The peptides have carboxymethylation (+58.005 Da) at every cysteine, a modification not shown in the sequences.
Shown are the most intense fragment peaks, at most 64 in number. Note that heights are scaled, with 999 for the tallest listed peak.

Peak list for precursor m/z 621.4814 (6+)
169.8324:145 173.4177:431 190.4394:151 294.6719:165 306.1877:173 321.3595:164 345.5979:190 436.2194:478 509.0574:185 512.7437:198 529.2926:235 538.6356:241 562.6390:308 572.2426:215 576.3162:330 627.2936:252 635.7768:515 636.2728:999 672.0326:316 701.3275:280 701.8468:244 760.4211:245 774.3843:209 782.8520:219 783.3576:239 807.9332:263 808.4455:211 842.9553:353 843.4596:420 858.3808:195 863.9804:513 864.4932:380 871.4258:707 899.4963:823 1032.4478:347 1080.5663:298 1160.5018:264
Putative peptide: FKDLGEEHFKGLVLIAFSQYLQQCPFDEHVK (0.90)
Formula: C173H255N41O49S
Source protein: Albumin (ALB, P02769)
Position in protein: 35-65
Peaks accounted for:
169.8324 145 unassigned
173.4177 431 unassigned
190.4394 151 unassigned
294.6719 165 unassigned
306.1877 173 unassigned
321.3595 164 unassigned
345.5979 190 unassigned
436.2194 478 y7++
509.0574 185 unassigned
512.7437 198 unassigned
529.2926 235 unassigned
538.6356 241 b14+++
562.6390 308 unassigned
572.2426 215 y9-NH3++
576.3162 330 b15+++
627.2936 252 unassigned
635.7768 515 y10-H2O++
636.2728 999 y10-NH3++
672.0326 316 unassigned
701.3275 280 y11++
701.8468 244 unassigned
760.4211 245 unassigned
774.3843 209 y6
782.8520 219 y12++
783.3576 239 y12++ isotope
807.9332 263 unassigned
808.4455 211 unassigned
842.9553 353 unassigned
843.4596 420 unassigned
858.3808 195 unassigned
863.9804 513 b15++
864.4932 380 unassigned
871.4258 707 y7
899.4963 823 b16++
1032.4478 347 y8
1080.5663 298 b19++
1160.5018 264 y9

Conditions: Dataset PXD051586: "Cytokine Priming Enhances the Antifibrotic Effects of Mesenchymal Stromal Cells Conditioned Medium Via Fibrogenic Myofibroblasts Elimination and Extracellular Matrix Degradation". Species of origin: Homo sapiens. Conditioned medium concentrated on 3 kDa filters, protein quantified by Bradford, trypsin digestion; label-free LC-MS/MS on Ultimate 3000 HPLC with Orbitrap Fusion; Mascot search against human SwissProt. Conditions of this sample: strain: adipose-derived mesenchymal stromal cells; material: conditioned medium; treatment: none (resting); extract: proteins retained on 3 kDa filter. Proteins were subjected to digestion with trypsin. Instrument: Orbitrap Fusion.